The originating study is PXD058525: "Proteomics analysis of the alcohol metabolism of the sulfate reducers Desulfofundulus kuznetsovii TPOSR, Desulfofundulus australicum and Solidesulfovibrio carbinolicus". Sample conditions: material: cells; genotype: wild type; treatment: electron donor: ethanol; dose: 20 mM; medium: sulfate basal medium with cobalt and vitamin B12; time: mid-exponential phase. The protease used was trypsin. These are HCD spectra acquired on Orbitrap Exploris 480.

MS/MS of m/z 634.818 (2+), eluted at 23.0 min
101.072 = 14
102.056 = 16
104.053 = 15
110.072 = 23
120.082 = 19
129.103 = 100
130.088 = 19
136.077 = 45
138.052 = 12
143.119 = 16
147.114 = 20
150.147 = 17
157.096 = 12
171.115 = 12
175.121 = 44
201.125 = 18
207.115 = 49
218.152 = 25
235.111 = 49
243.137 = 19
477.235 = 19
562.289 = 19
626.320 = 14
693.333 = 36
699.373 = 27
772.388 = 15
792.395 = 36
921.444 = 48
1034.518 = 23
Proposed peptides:
- AYIEVMTAGDAK: 0.99
Modifications: none
Elemental formula: C55H89N13O19S
Matched intensity: 71%
Cleavages seen: 7 of 11
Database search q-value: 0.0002
Measured neutral mass: 1267.621 Da
Assignments:
147.11: y1 +K
218.15: y2 +A
562.29: y6
693.33: y7 +M
792.40: y8 +V
921.44: y9 +E
1034.52: y10 +I
235.11: b2 +AY
477.24: b4 +IE
129.10: y1-H2O
130.09: y1-NH3
201.13: y2-NH3
207.12: a2
243.14: internal IE
102.06: Imm-E
104.05: Imm-M
136.08: Imm-Y